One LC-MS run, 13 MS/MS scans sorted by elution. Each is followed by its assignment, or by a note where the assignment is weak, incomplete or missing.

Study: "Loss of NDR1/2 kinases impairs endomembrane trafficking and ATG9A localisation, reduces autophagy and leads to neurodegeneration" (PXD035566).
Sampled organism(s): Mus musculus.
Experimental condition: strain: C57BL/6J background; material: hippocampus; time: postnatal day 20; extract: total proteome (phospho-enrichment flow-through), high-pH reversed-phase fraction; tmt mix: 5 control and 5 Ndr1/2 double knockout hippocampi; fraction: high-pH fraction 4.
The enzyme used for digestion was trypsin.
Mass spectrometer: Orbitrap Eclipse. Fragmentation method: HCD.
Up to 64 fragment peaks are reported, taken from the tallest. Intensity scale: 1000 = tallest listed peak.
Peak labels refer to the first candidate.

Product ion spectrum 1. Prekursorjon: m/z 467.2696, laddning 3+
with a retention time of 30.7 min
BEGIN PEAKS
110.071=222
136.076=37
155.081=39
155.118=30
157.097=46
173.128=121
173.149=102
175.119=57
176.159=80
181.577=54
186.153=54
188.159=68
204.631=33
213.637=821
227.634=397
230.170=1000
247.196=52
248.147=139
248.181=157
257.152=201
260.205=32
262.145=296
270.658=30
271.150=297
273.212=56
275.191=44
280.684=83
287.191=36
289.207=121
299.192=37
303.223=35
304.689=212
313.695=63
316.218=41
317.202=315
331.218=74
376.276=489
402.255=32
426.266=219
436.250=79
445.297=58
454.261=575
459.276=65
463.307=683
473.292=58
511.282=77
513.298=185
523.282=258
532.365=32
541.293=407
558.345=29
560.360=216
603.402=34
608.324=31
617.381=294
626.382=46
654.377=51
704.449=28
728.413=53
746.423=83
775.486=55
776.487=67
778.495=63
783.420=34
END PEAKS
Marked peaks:
- 376.276: y1 +K(tmt)
- 463.307: y2 +S
- 560.360: y3 +P
- 280.684: y3 2+
- 617.381: y4 +G
- 746.423: y5 +E
- 317.202: b1 +(tmt)-S
- 454.261: b2 +H
- 227.634: b2 2+
- 541.293: b3 +S
- 271.150: b3 2+
- 654.377: b4 +L
- 783.420: b5 +E
- 445.297: y2-H2O
- 728.413: y5-H2O
- 436.250: b2-H2O
- 523.282: b3-H2O
- 262.145: b3-H2O 2+
- 289.207: a1
- 426.266: a2
- 513.298: a3
- 626.382: a4
- 155.081: int. GP
- 110.071: imm(H)
- 230.170: whole tag
Match: (tmt)-SHSLEGPSK(tmt)
Estimated probability: 99%
Alternatives: none in contention
PTMs: a TMT 6/10/11-plex tag on the N-terminus and a TMT 6/10/11-plex tag on K9 | Chemical formula: C55[13C]8H104N14[15N]2O19 | Calculated mass: 1398.7873 Da | Backbone bonds with an ion: 8 of 8 | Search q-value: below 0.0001 | Protein's organism: Mus musculus

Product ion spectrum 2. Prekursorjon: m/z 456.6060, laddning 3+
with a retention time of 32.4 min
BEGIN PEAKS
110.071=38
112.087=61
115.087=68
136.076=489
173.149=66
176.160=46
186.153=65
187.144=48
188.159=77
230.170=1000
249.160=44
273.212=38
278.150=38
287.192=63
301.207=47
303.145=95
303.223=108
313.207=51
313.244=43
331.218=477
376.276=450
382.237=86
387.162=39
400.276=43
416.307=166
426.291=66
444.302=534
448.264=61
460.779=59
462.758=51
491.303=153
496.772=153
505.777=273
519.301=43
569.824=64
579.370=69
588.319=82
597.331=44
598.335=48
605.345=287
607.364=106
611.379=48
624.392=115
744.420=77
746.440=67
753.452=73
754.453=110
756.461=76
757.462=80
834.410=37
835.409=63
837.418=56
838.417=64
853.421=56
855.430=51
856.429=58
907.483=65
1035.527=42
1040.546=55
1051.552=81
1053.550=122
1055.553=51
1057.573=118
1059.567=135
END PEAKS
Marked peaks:
- 376.276: y1 +K(tmt)
- 491.303: y2 +D
- 605.345: y3 +N
- 462.758: y5 2+ +YR
- 519.301: y6 2+ +I
- 331.218: b1 +(tmt)-T
- 444.302: b2 +I
- 607.364: b3 +Y
- 382.237: b4 2+ +R
- 496.772: b6 2+ +ND
- 588.319: y3-NH3
- 744.420: y4-NH3
- 907.483: y5-NH3
- 426.291: b2-H2O
- 746.440: b4-NH3
- 303.223: a1
- 416.307: a2
- 579.370: a3
- 112.087: imm(R-NH3)
- 136.076: imm(Y)
- 230.170: whole tag
Match: (tmt)-TIYRNDK(tmt)
Estimated probability: 99%
Alternatives: none in contention
PTMs: a TMT 6/10/11-plex tag on the N-terminus and a TMT 6/10/11-plex tag on K7 | Chemical formula: C55[13C]8H104N14[15N]2O17 | Calculated mass: 1366.7974 Da | Backbone bonds with an ion: 6 of 6 | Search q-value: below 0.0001 | Protein's organism: Mus musculus

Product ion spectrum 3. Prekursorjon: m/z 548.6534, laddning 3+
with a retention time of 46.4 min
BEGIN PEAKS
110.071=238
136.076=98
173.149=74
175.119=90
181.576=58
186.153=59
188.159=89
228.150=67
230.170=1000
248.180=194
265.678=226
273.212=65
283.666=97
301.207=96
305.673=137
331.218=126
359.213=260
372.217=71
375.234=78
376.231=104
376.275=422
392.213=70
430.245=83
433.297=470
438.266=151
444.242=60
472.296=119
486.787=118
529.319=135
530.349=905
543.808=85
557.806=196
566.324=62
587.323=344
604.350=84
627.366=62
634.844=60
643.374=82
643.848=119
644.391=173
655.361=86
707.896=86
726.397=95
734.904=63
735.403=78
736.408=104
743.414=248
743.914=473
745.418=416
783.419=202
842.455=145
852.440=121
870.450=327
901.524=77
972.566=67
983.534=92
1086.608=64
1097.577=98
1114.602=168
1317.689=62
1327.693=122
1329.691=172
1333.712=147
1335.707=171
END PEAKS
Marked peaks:
- 376.275: y1 +K(tmt)
- 433.297: y2 +G
- 530.349: y3 +P
- 265.678: y3 2+
- 644.391: y4 +N
- 901.524: y7 +GSL
- 529.319: y8 2+ +R
- 643.374: y10 2+ +LD
- 359.213: b1 +(tmt)-E
- 472.296: b2 +L
- 587.323: b3 +D
- 372.217: b4 2+ +R
- 444.242: b6 2+ +GS
- 1114.602: b8 +LN
- 557.806: b8 2+
- 634.844: b10 2+ +PG
- 627.366: y4-NH3
- 726.397: b4-NH3
- 783.419: b5-NH3
- 392.213: b5-NH3 2+
- 870.450: b6-NH3
- 983.534: b7-NH3
- 1097.577: b8-NH3
- 331.218: a1
- 1086.608: a8
- 230.170: whole tag
Match: (tmt)-ELDRGSLNPGK(tmt)
Estimated probability: 99%
Alternatives: none in contention
PTMs: a TMT 6/10/11-plex tag on the N-terminus and a TMT 6/10/11-plex tag on K11 | Chemical formula: C65[13C]8H124N18[15N]2O22 | Calculated mass: 1642.9408 Da | Backbone bonds with an ion: 9 of 10 | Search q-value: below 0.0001 | Protein's organism: Mus musculus

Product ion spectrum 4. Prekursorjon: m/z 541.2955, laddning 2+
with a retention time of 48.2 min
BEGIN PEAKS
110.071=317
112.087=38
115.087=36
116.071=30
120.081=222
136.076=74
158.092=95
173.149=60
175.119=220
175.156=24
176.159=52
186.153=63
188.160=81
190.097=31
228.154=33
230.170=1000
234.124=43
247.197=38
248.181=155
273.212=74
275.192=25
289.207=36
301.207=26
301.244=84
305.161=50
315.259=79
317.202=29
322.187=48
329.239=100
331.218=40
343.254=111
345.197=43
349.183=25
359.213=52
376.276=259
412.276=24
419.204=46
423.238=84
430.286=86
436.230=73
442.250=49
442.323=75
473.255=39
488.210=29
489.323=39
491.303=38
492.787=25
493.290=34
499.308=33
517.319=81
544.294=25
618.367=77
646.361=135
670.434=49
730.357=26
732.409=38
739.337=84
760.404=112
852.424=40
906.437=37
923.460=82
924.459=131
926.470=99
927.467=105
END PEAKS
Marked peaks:
- 175.119: y1 +R
- 322.187: y2 +F
- 436.230: y3 +N
- 739.337: y6 +SSE
- 343.254: b1 +(tmt)-L
- 430.286: b2 +S
- 517.319: b3 +S
- 646.361: b4 +E
- 760.404: b5 +N
- 158.092: y1-NH3
- 305.161: y2-NH3
- 419.204: y3-NH3
- 412.276: b2-H2O
- 499.308: b3-H2O
- 315.259: a1
- 489.323: a3
- 618.367: a4
- 732.409: a5
- 112.087: imm(R-NH3)
- 120.081: imm(F)
- 230.170: whole tag
Match: (tmt)-LSSENFR
Estimated probability: 99%
Alternatives: none in contention
PTMs: a TMT 6/10/11-plex tag on the N-terminus | Chemical formula: C44[13C]4H77N12[15N]O15 | Calculated mass: 1080.5767 Da | Backbone bonds with an ion: 6 of 6 | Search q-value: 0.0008 | Protein's organism: Mus musculus

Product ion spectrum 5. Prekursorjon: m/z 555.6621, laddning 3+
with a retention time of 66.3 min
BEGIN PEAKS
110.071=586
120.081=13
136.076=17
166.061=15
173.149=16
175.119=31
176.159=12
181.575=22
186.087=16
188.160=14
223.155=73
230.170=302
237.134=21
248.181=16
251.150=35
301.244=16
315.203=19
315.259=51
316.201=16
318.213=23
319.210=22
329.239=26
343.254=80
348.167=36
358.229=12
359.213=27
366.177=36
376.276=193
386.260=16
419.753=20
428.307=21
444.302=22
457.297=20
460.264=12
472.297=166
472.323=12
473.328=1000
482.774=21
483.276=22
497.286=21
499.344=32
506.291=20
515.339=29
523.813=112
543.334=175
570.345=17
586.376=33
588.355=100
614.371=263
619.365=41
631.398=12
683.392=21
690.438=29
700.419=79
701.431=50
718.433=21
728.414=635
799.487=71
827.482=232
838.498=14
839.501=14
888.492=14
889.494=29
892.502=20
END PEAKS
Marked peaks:
- 376.276: y1 +K(tmt)
- 473.328: y2 +P
- 588.355: y3 +D
- 838.498: y5 +HI
- 419.753: y5 2+
- 343.254: b1 +(tmt)-I
- 472.297: b2 +E
- 543.334: b3 +A
- 614.371: b4 +A
- 728.414: b5 +N
- 827.482: b6 +V
- 482.774: b7 2+ +H
- 570.345: y3-H2O
- 315.259: a1
- 444.302: a2
- 515.339: a3
- 586.376: a4
- 700.419: a5
- 799.487: a6
- 186.087: int. AN
- 223.155: int. HI-CO
- 237.134: int. VH
- 251.150: int. HI
- 366.177: int. HID
- 110.071: imm(H)
- 230.170: whole tag
- 483.276: b7 2+ isotope
- 839.501: y5 isotope
Match: (tmt)-IEAANVHIDPK(tmt)
Estimated probability: 99%
Alternatives: none in contention
PTMs: a TMT 6/10/11-plex tag on the N-terminus and a TMT 6/10/11-plex tag on K11 | Chemical formula: C69[13C]8H127N17[15N]2O21 | Calculated mass: 1663.9663 Da | Backbone bonds with an ion: 10 of 10 | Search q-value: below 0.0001 | Protein's organism: Mus musculus

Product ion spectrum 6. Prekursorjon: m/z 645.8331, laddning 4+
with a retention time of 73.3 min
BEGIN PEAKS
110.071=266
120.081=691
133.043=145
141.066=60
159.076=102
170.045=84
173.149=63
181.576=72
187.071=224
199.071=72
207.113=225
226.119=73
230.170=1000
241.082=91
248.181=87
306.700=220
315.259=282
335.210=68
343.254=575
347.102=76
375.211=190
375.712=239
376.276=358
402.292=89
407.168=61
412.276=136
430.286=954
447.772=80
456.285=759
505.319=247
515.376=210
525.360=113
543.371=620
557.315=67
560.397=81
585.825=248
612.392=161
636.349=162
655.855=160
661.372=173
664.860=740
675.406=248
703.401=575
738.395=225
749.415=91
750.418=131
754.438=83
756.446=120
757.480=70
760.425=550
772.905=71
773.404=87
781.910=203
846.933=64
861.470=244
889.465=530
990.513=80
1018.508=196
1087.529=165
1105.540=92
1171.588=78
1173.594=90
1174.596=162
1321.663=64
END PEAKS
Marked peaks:
- 376.276: y1 +K(tmt)
- 505.319: y2 +E
- 456.285: y5 2+ +HIR
- 557.315: y7 2+ +SD
- 585.825: y8 2+ +G
- 636.349: y9 2+ +T
- 664.860: y10 2+ +G
- 738.395: y11 2+ +F
- 781.910: y12 2+ +S
- 343.254: b1 +(tmt)-L
- 430.286: b2 +S
- 543.371: b3 +L
- 703.401: b4 +C(cam)
- 760.425: b5 +G
- 889.465: b6 +E
- 1018.508: b7 +E
- 1105.540: b8 +S
- 757.480: y4-NH3
- 447.772: y5-NH3 2+
- 655.855: y10-H2O 2+
- 772.905: y12-H2O 2+
- 773.404: y12-NH3 2+
- 412.276: b2-H2O
- 525.360: b3-H2O
- 1087.529: b8-H2O
- 315.259: a1
- 402.292: a2
- 515.376: a3
- 675.406: a4
- 861.470: a6
- 990.513: a7
- 141.066: int. GT-H2O
- 159.076: int. GT
- 187.071: int. GE
- 347.102: int. C(cam)GE
- 110.071: imm(H)
- 120.081: imm(F)
- 133.043: imm(C(cam))
- 230.170: whole tag
Match: (tmt)-LSLC(cam)GEESFGTGSDHIREK(tmt)
Estimated probability: 99%
Alternatives: none in contention
PTMs: a TMT 6/10/11-plex tag on the N-terminus, carbamidomethylation on C4 and a TMT 6/10/11-plex tag on K19 | Chemical formula: C104[13C]8H180N28[15N]2O37S | Calculated mass: 2579.3055 Da | Backbone bonds with an ion: 15 of 18 | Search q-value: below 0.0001 | Protein's organism: Mus musculus

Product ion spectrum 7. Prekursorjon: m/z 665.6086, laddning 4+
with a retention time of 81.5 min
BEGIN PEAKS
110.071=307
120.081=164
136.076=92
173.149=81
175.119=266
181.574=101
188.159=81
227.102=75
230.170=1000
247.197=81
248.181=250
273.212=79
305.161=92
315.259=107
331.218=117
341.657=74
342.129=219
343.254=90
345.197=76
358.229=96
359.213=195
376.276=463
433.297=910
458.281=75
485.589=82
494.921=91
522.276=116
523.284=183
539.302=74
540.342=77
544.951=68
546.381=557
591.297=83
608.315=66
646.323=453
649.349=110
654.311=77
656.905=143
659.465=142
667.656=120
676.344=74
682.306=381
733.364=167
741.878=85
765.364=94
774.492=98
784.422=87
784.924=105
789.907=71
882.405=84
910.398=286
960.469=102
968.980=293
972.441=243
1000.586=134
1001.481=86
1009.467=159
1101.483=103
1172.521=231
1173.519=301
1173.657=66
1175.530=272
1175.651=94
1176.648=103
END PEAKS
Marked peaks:
- 376.276: y1 +K(tmt)
- 433.297: y2 +G
- 546.381: y3 +L
- 659.465: y4 +I
- 774.492: y5 +D
- 1000.586: y7 +PE
- 343.254: b1 +(tmt)-L
- 667.656: b14 3+
- 765.364: b10-NH3 2+
- 315.259: a1
- 342.129: int. PED
- 230.170: whole tag
Match: (tmt)-LM(ox)EREERENNLPEDILGK(tmt)
Estimated probability: 90%
Alternatives: none in contention
PTMs: a TMT 6/10/11-plex tag on the N-terminus, oxidation on M2 and a TMT 6/10/11-plex tag on K18 | Chemical formula: C107[13C]8H193N29[15N]2O38S | Calculated mass: 2658.4053 Da | Backbone bonds with an ion: 7 of 17 | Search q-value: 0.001 | Protein's organism: Mus musculus
Likely co-fragmented peptide: (tmt)-EYC(cam)PMVFR (2+, m/z 665.83): y1 175.119, b2 522.276, y5 649.349, b3 682.306, b5 910.398, y7 972.441, b6 1009.467

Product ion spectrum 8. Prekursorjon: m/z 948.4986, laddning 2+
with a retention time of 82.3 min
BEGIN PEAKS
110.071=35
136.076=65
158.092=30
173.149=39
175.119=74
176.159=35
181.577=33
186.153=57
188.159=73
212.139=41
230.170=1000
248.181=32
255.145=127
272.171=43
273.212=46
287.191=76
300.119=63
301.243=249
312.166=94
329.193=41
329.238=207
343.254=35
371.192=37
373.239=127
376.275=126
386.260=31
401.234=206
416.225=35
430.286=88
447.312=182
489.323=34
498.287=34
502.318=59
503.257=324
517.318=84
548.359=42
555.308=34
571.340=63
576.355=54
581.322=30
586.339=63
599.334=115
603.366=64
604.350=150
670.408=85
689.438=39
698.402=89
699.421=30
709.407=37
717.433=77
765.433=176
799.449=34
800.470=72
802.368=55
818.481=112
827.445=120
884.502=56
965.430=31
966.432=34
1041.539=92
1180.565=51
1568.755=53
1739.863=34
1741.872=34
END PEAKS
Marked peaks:
- 175.119: y1 +R
- 272.171: y2 +P
- 329.193: y3 +G
- 416.225: y4 +S
- 503.257: y5 +S
- 802.368: y8 +PSD
- 965.430: y9 +Y
- 329.238: b1 +(tmt)-V
- 430.286: b2 +T
- 517.318: b3 +S
- 604.350: b4 +S
- 717.433: b5 +I
- 818.481: b6 +T
- 158.092: y1-NH3
- 255.145: y2-NH3
- 312.166: y3-NH3
- 586.339: b4-H2O
- 699.421: b5-H2O
- 800.470: b6-H2O
- 301.243: a1
- 489.323: a3
- 576.355: a4
- 689.438: a5
- 300.119: int. PSD
- 136.076: imm(Y)
- 230.170: whole tag
- 966.432: y9 isotope
Match: (tmt)-VTSSITIYPSDSSGPR
Estimated probability: 99%
Alternatives: none in contention
PTMs: a TMT 6/10/11-plex tag on the N-terminus | Chemical formula: C79[13C]4H135N20[15N]O29 | Calculated mass: 1894.9839 Da | Backbone bonds with an ion: 13 of 15 | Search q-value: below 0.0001

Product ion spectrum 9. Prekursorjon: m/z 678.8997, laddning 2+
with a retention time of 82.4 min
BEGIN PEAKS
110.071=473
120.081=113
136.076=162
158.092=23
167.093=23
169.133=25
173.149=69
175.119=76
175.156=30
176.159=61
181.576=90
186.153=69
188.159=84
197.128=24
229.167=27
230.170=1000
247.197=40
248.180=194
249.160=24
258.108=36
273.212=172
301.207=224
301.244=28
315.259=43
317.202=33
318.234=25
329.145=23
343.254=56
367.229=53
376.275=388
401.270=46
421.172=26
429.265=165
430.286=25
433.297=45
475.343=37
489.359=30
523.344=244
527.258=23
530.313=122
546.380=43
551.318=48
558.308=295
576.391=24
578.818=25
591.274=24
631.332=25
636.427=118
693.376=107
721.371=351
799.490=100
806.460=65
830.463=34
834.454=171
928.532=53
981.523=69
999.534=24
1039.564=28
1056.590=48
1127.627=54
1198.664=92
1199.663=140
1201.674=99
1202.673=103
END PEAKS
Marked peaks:
- 376.275: y1 +K(tmt)
- 523.344: y2 +F
- 636.427: y3 +I
- 799.490: y4 +Y
- 928.532: y5 +E
- 1056.590: y6 +Q
- 301.207: b1 +(tmt)-A
- 429.265: b2 +Q
- 558.308: b3 +E
- 721.371: b4 +Y
- 834.454: b5 +I
- 981.523: b6 +F
- 1039.564: y6-NH3
- 273.212: a1
- 401.270: a2
- 530.313: a3
- 693.376: a4
- 806.460: a5
- 258.108: int. QE
- 421.172: int. QEY
- 120.081: imm(F)
- 136.076: imm(Y)
- 230.170: whole tag
Match: (tmt)-AQEYIFK(tmt)
Estimated probability: 99%
Alternatives: none in contention
PTMs: a TMT 6/10/11-plex tag on the N-terminus and a TMT 6/10/11-plex tag on K7 | Chemical formula: C59[13C]8H103N11[15N]2O16 | Calculated mass: 1355.7855 Da | Backbone bonds with an ion: 6 of 6 | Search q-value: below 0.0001 | Protein's organism: Mus musculus

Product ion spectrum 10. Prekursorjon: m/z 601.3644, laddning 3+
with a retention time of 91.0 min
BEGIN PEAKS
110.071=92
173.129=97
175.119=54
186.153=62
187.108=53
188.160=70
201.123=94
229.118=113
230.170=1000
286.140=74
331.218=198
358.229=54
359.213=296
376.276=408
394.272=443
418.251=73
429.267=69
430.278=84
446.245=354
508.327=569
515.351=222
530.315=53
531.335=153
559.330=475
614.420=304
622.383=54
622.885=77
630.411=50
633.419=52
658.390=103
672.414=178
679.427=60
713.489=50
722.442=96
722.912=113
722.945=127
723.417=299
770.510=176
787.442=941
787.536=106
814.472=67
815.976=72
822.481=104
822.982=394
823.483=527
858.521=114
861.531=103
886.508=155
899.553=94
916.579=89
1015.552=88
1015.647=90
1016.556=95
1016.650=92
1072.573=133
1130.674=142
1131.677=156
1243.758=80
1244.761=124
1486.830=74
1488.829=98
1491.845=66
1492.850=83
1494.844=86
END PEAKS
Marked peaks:
- 376.276: y1 +K(tmt)
- 787.536: y5
- 394.272: y5 2+
- 916.579: y6 +E
- 1015.647: y7 +V
- 508.327: y7 2+
- 1130.674: y8 +D
- 1243.758: y9 +I
- 622.383: y9 2+
- 722.442: y11 2+ +SI
- 359.213: b1 +(tmt)-E
- 446.245: b2 +S
- 559.330: b3 +I
- 672.414: b4 +I
- 787.442: b5 +D
- 886.508: b6 +V
- 1015.552: b7 +E
- 1072.573: b8 +G
- 515.351: y2-NH3
- 614.420: y3-NH3
- 713.489: y4-NH3
- 770.510: y5-NH3
- 899.553: y6-NH3
- 331.218: a1
- 418.251: a2
- 531.335: a3
- 858.521: a6
- 173.129: int. SI-CO
- 201.123: int. SI
- 229.118: int. ID
- 286.140: int. VEG
- 230.170: whole tag
- 622.885: y9 2+ isotope
- 722.945: y11 2+ isotope
- 1016.556: b7 isotope
- 1016.650: y7 isotope
- 1131.677: y8 isotope
Match: (tmt)-ESIIDVEGVVRK(tmt)
Estimated probability: 99%
Alternatives: none in contention
PTMs: a TMT 6/10/11-plex tag on the N-terminus and a TMT 6/10/11-plex tag on K12 | Chemical formula: C74[13C]8H142N18[15N]2O24 | Calculated mass: 1801.0715 Da | Backbone bonds with an ion: 9 of 11 | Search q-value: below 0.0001 | Protein's organism: Mus musculus

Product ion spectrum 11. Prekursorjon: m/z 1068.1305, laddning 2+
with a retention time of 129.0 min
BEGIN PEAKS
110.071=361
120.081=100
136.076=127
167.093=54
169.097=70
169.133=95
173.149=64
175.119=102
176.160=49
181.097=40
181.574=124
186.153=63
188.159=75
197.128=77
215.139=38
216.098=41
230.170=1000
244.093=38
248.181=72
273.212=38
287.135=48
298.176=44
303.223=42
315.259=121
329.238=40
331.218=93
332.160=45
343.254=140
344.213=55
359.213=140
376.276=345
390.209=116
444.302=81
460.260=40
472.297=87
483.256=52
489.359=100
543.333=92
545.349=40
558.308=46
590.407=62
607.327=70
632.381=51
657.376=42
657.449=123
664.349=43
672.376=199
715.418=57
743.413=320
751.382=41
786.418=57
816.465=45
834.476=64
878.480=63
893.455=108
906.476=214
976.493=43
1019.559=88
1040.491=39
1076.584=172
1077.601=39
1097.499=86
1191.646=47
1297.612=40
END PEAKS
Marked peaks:
- 376.276: y1 +K(tmt)
- 489.359: y2 +I
- 590.407: y3 +T
- 343.254: b1 +(tmt)-L
- 444.302: b2 +T
- 545.349: b3 +T
- 632.381: b4 +S
- 834.476: b6 +TT
- 715.418: b5-H2O
- 816.465: b6-H2O
- 315.259: a1
- 230.170: whole tag
Match: (tmt)-LTTSTTIENIEITIK(tmt)
Estimated probability: 99%
Alternatives: none in contention
PTMs: a TMT 6/10/11-plex tag on the N-terminus and a TMT 6/10/11-plex tag on K15 | Chemical formula: C89[13C]8H169N19[15N]2O31 | Calculated mass: 2134.2502 Da | Backbone bonds with an ion: 8 of 14 | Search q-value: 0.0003 | Protein's organism: Mus musculus

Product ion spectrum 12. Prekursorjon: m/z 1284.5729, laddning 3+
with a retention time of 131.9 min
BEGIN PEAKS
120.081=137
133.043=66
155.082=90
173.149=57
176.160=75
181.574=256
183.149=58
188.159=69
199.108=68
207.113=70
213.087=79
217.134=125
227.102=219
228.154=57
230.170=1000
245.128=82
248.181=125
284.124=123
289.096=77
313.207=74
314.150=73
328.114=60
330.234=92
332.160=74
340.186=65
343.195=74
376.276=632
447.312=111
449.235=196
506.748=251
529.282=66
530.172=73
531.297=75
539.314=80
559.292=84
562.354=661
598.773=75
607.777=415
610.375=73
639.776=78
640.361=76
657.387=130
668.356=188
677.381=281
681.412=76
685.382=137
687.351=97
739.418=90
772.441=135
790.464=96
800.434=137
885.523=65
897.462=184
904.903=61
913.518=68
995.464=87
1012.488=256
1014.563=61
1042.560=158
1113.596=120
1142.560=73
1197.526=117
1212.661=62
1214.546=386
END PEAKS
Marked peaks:
- 376.276: y1 +K(tmt)
- 562.354: y2 +W
- 677.381: y3 +D
- 790.464: y4 +I
- 639.776: b9 2+
- 559.292: y7-H2O 2+
- 685.382: b4-CH4SO
- 897.462: b6-CH4SO
- 1012.488: b7-CH4SO
- 1214.546: b9-CH4SO
- 284.124: int. GPE
- 314.150: int. PFS-H2O
- 328.114: int. PDD
- 332.160: int. PFS
- 340.186: int. PEI
- 530.172: int. PDDSD
- 120.081: imm(F)
- 133.043: imm(C(cam))
- 230.170: whole tag
Match: (tmt)-M(ox)RSEPDDSDPFSFDGPEIMGC(cam)TGC(cam)QIDWK(tmt)
Estimated probability: 50%
Alternatives: (tmt)-MRSEPDDSDPFSFDGPEIM(ox)GC(cam)TGC(cam)QIDWK(tmt), 10%

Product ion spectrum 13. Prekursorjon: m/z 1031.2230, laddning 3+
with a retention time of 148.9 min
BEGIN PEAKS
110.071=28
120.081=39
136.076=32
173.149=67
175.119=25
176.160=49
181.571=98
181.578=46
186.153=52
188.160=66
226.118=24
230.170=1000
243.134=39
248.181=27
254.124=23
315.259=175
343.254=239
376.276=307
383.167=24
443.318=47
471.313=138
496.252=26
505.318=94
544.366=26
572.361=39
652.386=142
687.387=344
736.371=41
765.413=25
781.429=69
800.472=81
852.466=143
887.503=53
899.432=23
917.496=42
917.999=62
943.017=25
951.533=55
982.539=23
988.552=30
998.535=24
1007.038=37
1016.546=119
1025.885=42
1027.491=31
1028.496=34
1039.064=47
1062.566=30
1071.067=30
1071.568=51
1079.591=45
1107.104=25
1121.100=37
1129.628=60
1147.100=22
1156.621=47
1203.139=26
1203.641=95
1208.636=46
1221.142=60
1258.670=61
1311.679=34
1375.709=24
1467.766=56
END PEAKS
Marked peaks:
- 376.276: y1 +K(tmt)
- 505.318: y2 +E
- 652.386: y3 +F
- 781.429: y4 +E
- 852.466: y5 +A
- 951.533: y6 +V
- 1079.591: y7 +Q
- 1208.636: y8 +E
- 917.496: y13 2+
- 1203.139: y18 2+
- 343.254: b1 +(tmt)-L
- 471.313: b2 +Q
- 572.361: b3 +T
- 687.387: b4 +D
- 800.472: b5 +I
- 887.503: b6 +S
- 1016.546: b7 +E
- 1129.628: b8 +L
- 1258.670: b9 +E
- 1007.038: b15 2+
- 1071.067: b16 2+ +Q
- 1062.566: y7-NH3
- 998.535: b7-H2O
- 315.259: a1
- 443.318: a2
- 544.366: a3
- 988.552: a7
- 243.134: int. EL
- 120.081: imm(F)
- 230.170: whole tag
- 917.999: y13 2+ isotope
- 1071.568: b16 2+ isotope
Match: (tmt)-LQTDISELENRELLEQVAEFEK(tmt)
Estimated probability: 99%
Alternatives: none in contention
PTMs: a TMT 6/10/11-plex tag on the N-terminus and a TMT 6/10/11-plex tag on K22 | Chemical formula: C130[13C]8H225N31[15N]2O46 | Calculated mass: 3090.6491 Da | Backbone bonds with an ion: 17 of 21 | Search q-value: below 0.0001 | Protein's organism: Mus musculus